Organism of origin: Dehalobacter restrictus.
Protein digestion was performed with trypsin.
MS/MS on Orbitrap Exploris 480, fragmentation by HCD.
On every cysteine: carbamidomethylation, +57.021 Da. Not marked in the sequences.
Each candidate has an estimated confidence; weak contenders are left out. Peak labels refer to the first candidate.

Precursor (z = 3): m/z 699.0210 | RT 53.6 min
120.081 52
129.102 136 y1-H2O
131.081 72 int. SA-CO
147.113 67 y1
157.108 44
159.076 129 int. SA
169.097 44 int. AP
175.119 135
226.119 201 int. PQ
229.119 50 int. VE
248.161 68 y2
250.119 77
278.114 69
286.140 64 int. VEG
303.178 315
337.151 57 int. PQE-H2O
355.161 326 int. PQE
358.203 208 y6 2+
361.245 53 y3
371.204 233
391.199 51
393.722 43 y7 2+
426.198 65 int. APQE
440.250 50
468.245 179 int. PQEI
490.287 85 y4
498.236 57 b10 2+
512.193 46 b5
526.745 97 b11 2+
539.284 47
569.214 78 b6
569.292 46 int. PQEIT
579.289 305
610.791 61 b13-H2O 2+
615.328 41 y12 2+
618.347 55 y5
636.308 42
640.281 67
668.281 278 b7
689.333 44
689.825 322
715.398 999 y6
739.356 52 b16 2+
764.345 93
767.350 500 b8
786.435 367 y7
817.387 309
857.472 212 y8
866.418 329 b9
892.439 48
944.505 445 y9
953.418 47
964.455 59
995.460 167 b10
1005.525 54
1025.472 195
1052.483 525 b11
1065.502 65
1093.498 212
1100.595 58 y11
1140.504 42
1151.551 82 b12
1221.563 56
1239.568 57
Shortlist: {"MAGDHGVVVEGVSAAPQEITK": 0.99}
PTMs: none
Formula: C89H147N25O31S
Calculated mass: 2094.0416 Da
Error: -0.2 ppm
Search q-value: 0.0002
Protein: Nicotinate-nucleotide--dimethylbenzimidazole phosphoribosyltransferase (cobT, A0A857DIK5)
Position in protein: 86-106
Observed mass: 2094.041 Da
Termini: one end was not made by the enzyme